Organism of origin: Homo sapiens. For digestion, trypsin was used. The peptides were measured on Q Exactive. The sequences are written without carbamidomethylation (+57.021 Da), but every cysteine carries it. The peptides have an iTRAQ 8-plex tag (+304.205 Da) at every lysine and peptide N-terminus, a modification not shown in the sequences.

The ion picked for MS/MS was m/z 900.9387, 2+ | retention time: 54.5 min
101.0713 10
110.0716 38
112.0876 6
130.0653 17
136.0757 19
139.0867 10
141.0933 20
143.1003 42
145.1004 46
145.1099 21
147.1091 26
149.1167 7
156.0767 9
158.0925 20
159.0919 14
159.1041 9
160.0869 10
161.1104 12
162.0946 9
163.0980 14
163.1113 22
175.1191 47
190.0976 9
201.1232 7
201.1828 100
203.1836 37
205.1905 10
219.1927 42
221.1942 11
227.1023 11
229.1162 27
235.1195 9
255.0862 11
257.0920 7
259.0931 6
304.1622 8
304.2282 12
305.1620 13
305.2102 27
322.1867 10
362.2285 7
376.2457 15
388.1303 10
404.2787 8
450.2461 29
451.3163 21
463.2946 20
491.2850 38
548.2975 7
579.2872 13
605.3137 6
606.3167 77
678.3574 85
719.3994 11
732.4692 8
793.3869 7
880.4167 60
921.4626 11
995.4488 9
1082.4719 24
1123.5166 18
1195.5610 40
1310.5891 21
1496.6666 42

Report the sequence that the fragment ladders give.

Precursor neutral mass is 1799.863 Da (m/z 900.9387, charge state 2+).

y ladder from the C-terminus, baseline water + proton = 19.018:
y1 175.1191: +156.1013 = R
y2 322.1867: +147.0676 = F
y3 450.2461: +128.0594 = Q
y4 579.2872: +129.0411 = possibly E
y5 678.3574: +99.0702 = V
y6 793.3869: +115.0295 = D
y7 880.4167: +87.0298 = S
y8 995.4488: +115.0321 = D
y9 1082.4719: +87.0231 = S
y10 1195.5610: +113.0891 = L/I
y11 1310.5891: +115.0281 = D
The last y ion falls 490.28 short of MH+, which corresponds to W with the terminal +304.21

Stepping through the b ions from the N-terminus, beginning from a proton (1.007):
b1 491.2850: +490.2777 = W with the terminal +304.21
b2 606.3167: +115.0317 = D
b3 719.3994: +113.0827 = L/I
b5 921.4626: +202.0632 = possibly A + M, or D + S (order not shown)
b7 1123.5166: +202.0540 = possibly D + S (order not shown)

Partial sequence: WDLSDSDV[129.0411 Da]QFR. Each L may be isoleucine.

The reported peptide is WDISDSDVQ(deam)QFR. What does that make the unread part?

Q(deam) weighs 129.043, for the gap of 129.0411.
Peptide mass: 1799.863 Da (calculated).

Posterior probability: 0.95
Annotated peaks: y1 +R at 175.12, y2 +F at 322.19, y3 +Q at 450.25, y4 +Q(deam) at 579.29, y5 +V at 678.36, y6 +D at 793.39, y7 +S at 880.42, y8 +D at 995.45, y9 +S at 1082.47, y10 +I at 1195.56, y11 +D at 1310.59, b1 +W at 491.29, b2 +D at 606.32, b3 +I at 719.40, b5 +SD at 921.46, b7 +SD at 1123.52, y1-NH3 at 158.09, y2-NH3 at 305.16, a1 at 463.29, internal IS at 201.12, internal DI at 229.12, immonium Q at 101.07, immonium R-NH3 at 112.09, immonium W at 159.09, intact tag at 305.21